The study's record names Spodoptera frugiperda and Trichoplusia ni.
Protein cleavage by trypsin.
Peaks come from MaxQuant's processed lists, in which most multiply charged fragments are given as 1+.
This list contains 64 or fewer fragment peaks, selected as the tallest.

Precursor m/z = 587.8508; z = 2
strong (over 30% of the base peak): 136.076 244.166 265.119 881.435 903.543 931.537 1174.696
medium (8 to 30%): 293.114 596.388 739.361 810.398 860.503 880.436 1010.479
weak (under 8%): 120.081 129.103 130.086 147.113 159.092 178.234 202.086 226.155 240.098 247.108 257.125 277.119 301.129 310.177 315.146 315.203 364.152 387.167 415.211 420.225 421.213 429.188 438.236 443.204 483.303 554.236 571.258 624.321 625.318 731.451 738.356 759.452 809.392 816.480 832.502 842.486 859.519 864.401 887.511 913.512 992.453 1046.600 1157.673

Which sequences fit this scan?
RINVLYTAPK, almost certain, 99%

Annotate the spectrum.
1174.70 [parent], 931.54 [b8], 136.08 [imm Y], 244.17 [y2], 903.54 [a8], 860.50 [b7], 596.39 [b5], 147.11 [y1], 226.16 [y2-H2O], 759.45 [b6], 842.49 [b7-H2O], 129.10 [y1-H2O], 315.20 [y3], 483.30 [b4], 832.50 [a7], 130.09 [y1-NH3]

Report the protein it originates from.
SFRICE_010549 (SFRICE_010549, A0A2H1W6N9, Spodoptera frugiperda), residues 279 to 288; it is shared, with other genes numbering 3.